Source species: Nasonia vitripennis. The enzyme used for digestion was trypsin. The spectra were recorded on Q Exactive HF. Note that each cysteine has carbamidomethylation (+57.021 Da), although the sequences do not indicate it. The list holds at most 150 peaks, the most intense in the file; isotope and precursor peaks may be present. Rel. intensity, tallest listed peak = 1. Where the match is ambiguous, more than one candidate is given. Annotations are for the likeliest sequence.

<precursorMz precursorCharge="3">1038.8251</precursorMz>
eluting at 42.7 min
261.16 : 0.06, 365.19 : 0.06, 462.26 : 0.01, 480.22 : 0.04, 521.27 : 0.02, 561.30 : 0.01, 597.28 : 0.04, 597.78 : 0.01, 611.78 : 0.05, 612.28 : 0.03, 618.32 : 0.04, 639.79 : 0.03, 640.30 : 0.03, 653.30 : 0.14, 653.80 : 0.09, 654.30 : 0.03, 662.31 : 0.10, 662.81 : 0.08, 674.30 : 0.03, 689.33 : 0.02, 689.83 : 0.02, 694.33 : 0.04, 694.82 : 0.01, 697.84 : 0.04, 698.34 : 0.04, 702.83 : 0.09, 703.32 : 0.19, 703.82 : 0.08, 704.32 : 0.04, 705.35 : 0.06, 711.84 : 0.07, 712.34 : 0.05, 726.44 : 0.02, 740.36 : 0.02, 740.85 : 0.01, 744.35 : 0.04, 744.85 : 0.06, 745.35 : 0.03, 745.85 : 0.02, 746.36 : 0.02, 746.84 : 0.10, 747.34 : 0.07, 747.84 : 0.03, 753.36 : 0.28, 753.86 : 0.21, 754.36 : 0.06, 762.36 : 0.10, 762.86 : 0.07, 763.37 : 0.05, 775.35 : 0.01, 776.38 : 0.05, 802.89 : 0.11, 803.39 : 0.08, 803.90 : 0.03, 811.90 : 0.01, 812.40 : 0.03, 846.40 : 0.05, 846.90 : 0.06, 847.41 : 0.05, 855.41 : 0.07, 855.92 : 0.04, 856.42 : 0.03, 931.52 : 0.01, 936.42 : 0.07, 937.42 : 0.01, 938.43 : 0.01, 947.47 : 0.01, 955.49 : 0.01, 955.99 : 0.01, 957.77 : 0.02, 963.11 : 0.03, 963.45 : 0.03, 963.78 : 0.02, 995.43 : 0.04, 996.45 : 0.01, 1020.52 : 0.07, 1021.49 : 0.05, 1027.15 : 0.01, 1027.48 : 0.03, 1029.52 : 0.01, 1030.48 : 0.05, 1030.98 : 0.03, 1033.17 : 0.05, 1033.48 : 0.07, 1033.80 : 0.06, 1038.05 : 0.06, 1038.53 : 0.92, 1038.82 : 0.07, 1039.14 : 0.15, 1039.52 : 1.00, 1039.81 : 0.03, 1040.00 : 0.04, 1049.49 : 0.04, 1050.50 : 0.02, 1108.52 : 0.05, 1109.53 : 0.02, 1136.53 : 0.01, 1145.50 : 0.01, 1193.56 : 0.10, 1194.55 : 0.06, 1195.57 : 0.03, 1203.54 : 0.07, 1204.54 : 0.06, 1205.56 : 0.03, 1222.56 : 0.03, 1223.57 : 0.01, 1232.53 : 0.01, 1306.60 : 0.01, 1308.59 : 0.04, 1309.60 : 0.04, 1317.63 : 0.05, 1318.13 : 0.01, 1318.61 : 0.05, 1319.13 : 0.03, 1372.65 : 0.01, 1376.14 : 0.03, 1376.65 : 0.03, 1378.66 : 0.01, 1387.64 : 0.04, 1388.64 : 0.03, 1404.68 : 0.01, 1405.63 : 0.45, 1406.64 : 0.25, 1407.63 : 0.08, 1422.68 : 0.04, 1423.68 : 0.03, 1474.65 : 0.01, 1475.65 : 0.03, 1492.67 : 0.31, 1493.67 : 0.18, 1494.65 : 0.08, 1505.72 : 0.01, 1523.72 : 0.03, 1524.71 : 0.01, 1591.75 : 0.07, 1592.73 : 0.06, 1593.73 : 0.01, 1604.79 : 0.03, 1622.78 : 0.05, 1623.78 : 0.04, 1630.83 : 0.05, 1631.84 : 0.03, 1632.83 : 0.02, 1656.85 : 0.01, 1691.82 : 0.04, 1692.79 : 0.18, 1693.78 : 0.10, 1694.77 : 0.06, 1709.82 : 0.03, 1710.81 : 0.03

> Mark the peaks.
261.16 y2 +NK, 561.30 y5 +GKD, 618.32 y6 +G, 705.35 y7 +S, 776.38 y8 +A, 936.42 y9 +C, 1049.49 y10 +L, 1136.53 y11 +S, 1193.56 y12 +G, 597.28 y12^2+, 1308.59 y13 +D, 1405.63 y14 +P, 703.32 y14^2+, 1492.67 y15 +S, 746.84 y15^2+, 1591.75 y16 +V, 1692.79 y17 +T, 846.90 y17^2+, 963.11 y28^3+, 365.19 b3 +INH, 480.22 b4 +N[Deamidated], 674.30 b6 +GH, 775.35 b7 +T, 995.43 b9 +GY, 1108.52 b10 +L, 1222.56 b11 +N, 611.78 b11^2+, 662.31 b12^2+ +T, 1422.68 b13 +V, 711.84 b13^2+, 1523.72 b14 +T, 762.36 b14^2+, 1622.78 b15 +V, 811.90 b15^2+, 1709.82 b16 +S, 855.41 b16^2+, 1033.48 b20^2+, 1387.64 y14-18, 694.33 y14-18^2+, 694.82 y14-17^2+, 1474.65 y15-18, 1475.65 y15-17, 1306.60 b12-17, 653.30 b12-18^2+, 1404.68 b13-18, 702.83 b13-18^2+, 1505.72 b14-18, 753.36 b14-18^2+, 1604.79 b15-18, 802.89 b15-18^2+, 1691.82 b16-18, 846.40 b16-18^2+, 1038.82 precursor^3+, 597.78 y12^2+ isotope, 612.28 b11^2+ isotope, 653.80 b12-18^2+ isotope, 654.30 b12-18^2+ 2nd isotope, 662.81 b12^2+ isotope, 703.82 y14^2+ isotope, 704.32 y14^2+ 2nd isotope, 712.34 b13^2+ isotope, 747.34 y15^2+ isotope, 747.84 y15^2+ 2nd isotope, 753.86 b14-18^2+ isotope, 754.36 b14-18^2+ 2nd isotope, 762.86 b14^2+ isotope, 803.39 b15-18^2+ isotope, 803.90 b15-18^2+ 2nd isotope, 812.40 b15^2+ isotope, 847.41 y17^2+ isotope, 855.92 b16^2+ isotope, 856.42 b16^2+ 2nd isotope, 937.42 y9 isotope, 938.43 y9 2nd isotope, 963.45 y28^3+ isotope, 963.78 y28^3+ 2nd isotope, 1050.50 y10 isotope, 1109.53 b10 isotope, 1194.55 y12 isotope, 1223.57 b11 isotope, 1388.64 y14-18 isotope, 1406.64 y14 isotope, 1407.63 y14 2nd isotope, 1423.68 b13 isotope, 1493.67 y15 isotope, 1524.71 b14 isotope, 1623.78 b15 isotope, 1693.78 y17 isotope, 1694.77 y17 2nd isotope, 1710.81 b16 isotope

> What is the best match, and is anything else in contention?
INHN[Deamidated]GHTGYLNTVTVSPDGSLCASGGKDNK (confidence 98%)